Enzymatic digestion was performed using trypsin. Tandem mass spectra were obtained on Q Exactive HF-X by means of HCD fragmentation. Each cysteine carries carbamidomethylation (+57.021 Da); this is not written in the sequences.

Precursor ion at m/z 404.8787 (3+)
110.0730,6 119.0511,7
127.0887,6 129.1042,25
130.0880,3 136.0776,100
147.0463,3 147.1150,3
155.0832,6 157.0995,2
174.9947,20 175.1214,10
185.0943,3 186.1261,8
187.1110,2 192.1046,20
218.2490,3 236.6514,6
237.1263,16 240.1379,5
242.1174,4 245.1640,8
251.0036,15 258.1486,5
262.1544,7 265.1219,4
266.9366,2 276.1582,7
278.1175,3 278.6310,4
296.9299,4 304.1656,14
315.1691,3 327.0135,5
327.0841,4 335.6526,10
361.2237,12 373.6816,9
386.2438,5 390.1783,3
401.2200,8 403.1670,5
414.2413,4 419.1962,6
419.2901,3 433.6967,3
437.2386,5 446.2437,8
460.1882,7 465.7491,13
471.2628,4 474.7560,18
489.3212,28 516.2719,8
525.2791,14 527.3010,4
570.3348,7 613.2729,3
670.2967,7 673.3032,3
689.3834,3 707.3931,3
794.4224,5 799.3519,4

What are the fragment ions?
175.12 y1 +R | 262.15 y2 +S | 361.22 y3 +V | 489.32 y4 +K | 245.16 y4^2 | 707.39 y5 +W(diox) | 794.42 y6 +S | 446.24 y7^2 +P | 474.76 y8^2 +G | 525.28 y9^2 +T | 265.12 b2 +YT | 419.20 b4 +GP | 236.65 y4-NH3^2 | 689.38 y5-H2O | 437.24 y7-H2O^2 | 465.75 y8-H2O^2 | 516.27 y9-H2O^2 | 237.13 a2 | 127.09 int. GP-CO | 155.08 int. GP | 157.10 int. PS-CO | 185.09 int. PS | 187.11 int. VS | 242.12 int. GPS | 403.17 int. PSW(diox) | 460.19 int. GPSW(diox) | 136.08 Imm-Y

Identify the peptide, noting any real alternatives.
YTGPSW(diox)KVSR (90%)

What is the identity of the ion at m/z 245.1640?
The peak at m/z 245.1640 is y4^2: the last 4 residues (KVSR), charge 2+.

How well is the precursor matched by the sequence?
The calculated m/z comes out at 404.8718, for an error of +17.1 ppm.

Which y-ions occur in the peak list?
y1, y2, y3, y4, y5, y6, y7, y8 and y9.

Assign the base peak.
The ion at m/z 136.0776 is Imm-Y, corresponding to the immonium ion of tyrosine.